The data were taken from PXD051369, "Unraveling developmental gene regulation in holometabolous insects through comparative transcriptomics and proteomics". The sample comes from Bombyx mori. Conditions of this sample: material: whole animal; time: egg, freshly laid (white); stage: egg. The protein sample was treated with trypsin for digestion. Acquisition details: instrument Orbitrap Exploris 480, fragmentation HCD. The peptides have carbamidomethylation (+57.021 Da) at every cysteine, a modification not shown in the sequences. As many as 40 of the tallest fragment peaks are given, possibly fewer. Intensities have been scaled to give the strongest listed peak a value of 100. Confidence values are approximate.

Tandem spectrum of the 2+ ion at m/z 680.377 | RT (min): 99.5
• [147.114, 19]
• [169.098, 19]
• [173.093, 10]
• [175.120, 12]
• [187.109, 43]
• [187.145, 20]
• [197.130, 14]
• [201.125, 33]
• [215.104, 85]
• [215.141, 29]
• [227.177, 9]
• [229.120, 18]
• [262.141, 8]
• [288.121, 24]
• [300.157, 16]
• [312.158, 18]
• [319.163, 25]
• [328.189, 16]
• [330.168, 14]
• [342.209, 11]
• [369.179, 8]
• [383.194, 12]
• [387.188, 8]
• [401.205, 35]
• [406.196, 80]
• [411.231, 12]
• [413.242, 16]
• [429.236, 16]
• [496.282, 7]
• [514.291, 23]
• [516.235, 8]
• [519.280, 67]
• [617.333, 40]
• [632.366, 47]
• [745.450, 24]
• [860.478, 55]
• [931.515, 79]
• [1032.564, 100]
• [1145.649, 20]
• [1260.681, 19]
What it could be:
- VDITADIILSGDK - 99%
Modified residues: none
Elemental formula: C59H102N14O22
Monoisotopic mass: 1358.7293 Da
Explained intensity: 87%
Cleavages seen: 12 of 12
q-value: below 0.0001
Neutral mass: 1358.739 Da
Order taken from the database: none
Annotation:
• [147.114, 19] = y_1
• [169.098, 19] = none
• [173.093, 10] = TA internal
• [175.120, 12] = none
• [187.109, 43] = a_2
• [187.145, 20] = IT-28 internal
• [197.130, 14] = IT-18 internal
• [201.125, 33] = LS internal
• [215.104, 85] = b_2
• [215.141, 29] = IT internal
• [227.177, 9] = II internal
• [229.120, 18] = DI internal
• [262.141, 8] = y_2
• [288.121, 24] = TAD internal
• [300.157, 16] = ADI internal
• [312.158, 18] = DIT-18 internal
• [319.163, 25] = y_3
• [328.189, 16] = b_3
• [330.168, 14] = DIT internal
• [342.209, 11] = none
• [369.179, 8] = none
• [383.194, 12] = none
• [387.188, 8] = none
• [401.205, 35] = DITA internal
• [406.196, 80] = y_4
• [411.231, 12] = b_4-18
• [413.242, 16] = ADII internal
• [429.236, 16] = b_4
• [496.282, 7] = none
• [514.291, 23] = none
• [516.235, 8] = none
• [519.280, 67] = y_5
• [617.333, 40] = none
• [632.366, 47] = y_6
• [745.450, 24] = y_7
• [860.478, 55] = y_8
• [931.515, 79] = y_9
• [1032.564, 100] = y_10
• [1145.649, 20] = y_11
• [1260.681, 19] = y_12